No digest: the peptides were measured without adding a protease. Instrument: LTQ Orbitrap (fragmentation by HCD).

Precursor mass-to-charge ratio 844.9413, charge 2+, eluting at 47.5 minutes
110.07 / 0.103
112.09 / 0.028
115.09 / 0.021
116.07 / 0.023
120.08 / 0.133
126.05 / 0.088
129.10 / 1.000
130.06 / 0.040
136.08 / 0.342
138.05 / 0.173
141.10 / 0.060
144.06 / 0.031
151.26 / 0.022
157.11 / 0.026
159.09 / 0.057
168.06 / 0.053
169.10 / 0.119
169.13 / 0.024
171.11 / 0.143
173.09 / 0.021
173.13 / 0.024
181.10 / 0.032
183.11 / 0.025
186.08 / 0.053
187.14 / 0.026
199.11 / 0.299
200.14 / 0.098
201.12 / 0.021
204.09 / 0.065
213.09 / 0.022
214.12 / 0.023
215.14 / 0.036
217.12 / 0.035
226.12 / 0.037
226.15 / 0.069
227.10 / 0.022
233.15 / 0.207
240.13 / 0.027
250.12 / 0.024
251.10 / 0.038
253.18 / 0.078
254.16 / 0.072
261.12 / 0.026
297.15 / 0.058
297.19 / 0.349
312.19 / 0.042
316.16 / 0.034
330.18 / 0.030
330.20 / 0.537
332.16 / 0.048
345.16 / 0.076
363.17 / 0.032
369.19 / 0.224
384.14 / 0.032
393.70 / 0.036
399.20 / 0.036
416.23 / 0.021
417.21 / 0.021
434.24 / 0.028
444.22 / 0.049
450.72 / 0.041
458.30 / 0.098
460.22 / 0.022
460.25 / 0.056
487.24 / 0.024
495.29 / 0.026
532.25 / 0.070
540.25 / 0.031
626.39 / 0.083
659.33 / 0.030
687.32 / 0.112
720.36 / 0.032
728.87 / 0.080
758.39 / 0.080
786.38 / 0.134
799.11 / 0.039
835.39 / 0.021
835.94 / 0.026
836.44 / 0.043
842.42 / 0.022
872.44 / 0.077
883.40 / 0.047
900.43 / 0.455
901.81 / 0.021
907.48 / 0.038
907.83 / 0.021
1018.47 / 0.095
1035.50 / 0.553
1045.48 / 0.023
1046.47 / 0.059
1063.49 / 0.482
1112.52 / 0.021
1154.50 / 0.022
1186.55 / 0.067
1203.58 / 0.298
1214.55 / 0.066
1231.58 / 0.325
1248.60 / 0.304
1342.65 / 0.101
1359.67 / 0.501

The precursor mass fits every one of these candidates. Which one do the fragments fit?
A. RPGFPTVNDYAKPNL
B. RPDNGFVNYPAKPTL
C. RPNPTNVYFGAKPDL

B
Compare the matched b and y ions: 1 for A, 17 for B and 1 for C.

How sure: firm, 99%
Explained peaks:
- y2, 233.15
- y3, 330.20
- y4, 458.30
- y6, 626.39
- b2, 254.16
- b3, 369.19
- b5, 540.25
- b6, 687.32
- b7, 786.38
- b7^2, 393.70
- b8, 900.43
- b8^2, 450.72
- b9, 1063.49
- b9^2, 532.25
- b11, 1231.58
- b12, 1359.67
- b13^2, 728.87
- y2-H2O, 215.14
- y3-H2O, 312.19
- b8-NH3, 883.40
- b9-H2O, 1045.48
- b9-NH3, 1046.47
- b11-NH3, 1214.55
- b12-NH3, 1342.65
- b13-NH3^2, 720.36
- a6, 659.33
- a7, 758.39
- a8, 872.44
- a9, 1035.50
- a11, 1203.58
- p-H2O^2, 835.94
- internal PA-CO, 141.10
- internal PA, 169.10
- internal PT-CO, 171.11
- internal PT-H2O, 181.10
- internal PT, 199.11
- internal AK, 200.14
- internal PD, 213.09
- internal VN, 214.12
- internal KP, 226.15
- internal YP, 261.12
- internal PAK, 297.19
- internal YPA, 332.16
- internal YPAK, 460.25
- internal PAKPT, 495.29
- imm(R-NH3), 112.09
- imm(F), 120.08
- imm(Y), 136.08
- p-H2O^2 M+1, 836.44